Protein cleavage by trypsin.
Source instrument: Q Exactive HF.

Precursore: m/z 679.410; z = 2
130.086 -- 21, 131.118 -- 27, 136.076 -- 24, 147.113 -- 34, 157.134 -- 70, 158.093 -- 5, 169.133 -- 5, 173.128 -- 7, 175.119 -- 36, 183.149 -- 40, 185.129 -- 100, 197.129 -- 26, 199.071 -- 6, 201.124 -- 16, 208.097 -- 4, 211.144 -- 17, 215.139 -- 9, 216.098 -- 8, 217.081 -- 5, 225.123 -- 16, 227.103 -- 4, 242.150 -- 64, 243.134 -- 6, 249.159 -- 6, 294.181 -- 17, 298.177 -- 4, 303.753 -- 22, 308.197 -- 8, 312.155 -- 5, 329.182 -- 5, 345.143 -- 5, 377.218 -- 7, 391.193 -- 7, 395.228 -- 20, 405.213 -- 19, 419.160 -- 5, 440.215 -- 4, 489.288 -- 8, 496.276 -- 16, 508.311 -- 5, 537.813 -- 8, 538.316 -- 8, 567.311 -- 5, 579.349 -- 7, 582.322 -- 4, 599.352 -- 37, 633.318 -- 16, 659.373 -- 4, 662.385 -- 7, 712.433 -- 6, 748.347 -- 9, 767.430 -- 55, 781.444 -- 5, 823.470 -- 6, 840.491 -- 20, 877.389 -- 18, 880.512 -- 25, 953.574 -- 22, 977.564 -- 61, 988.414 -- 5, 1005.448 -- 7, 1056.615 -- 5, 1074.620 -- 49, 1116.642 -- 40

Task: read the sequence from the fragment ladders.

Precursor m/z 679.410 at 2+ works out to 1356.805 Da neutral mass.

y ions in order from the C-terminus, measured from water plus a proton (19.018):
y1 147.113: +128.095 = K
y2 294.181: +147.068 = F
y3 395.228: +101.047 = T
y4 496.276: +101.048 = T
y5 567.311: +71.035 = A
y7 767.430: +200.119 = a gap that could be L/I + S, or T + V
y8 880.512: +113.082 = L/I
y9 977.564: +97.052 = P
y10 1074.620: +97.056 = P
The whole peptide (MH+) lies 283.19 above the last y ion, matching a gap (residues unknown)

Result: [283.19 Da]PPL[200.119 Da]ATTFK, incomplete where a mass is shown. L stands for leucine or isoleucine, which have the same mass.

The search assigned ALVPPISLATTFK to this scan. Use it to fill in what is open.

ALV weighs 283.190, for the gap of 283.19.
SL weighs 200.116, for the gap of 200.119.
Peptide mass: 1356.802 Da (calculated).

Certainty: confident
Fragment ions: y(1)-NH3 (130.086), y(1) (147.113), a(2) (157.134), int(VP-CO) (169.133), int(IS-CO) (173.128), int(PI-CO) (183.149), b(2) (185.129), int(VP) (197.129), int(IS) (201.124), int(PI) (211.144), y(2) (294.181), int(PIS) (298.177), int(PPI) (308.197), y(3)-H2O (377.218), y(3) (395.228), y(9)^2+ (489.288), y(4) (496.276), int(PPISL) (508.311), y(10)^2+ (537.813), y(10)^2+ isotope (538.316), y(5) (567.311), int(PPISLA) (579.349), y(6)-H2O (662.385), y(7) (767.430), y(8) (880.512), y(9) (977.564), y(10)-H2O (1056.615), y(10) (1074.620)
Another precursor seems to contribute: LQYLQLPVLDR, 2+, precursor 679.40. Ions: y(1) (175.119), b(2) (242.150), b(3) (405.213), y(5) (599.352), y(6) (712.433), y(7) (840.491), y(8) (953.574), y(9) (1116.642)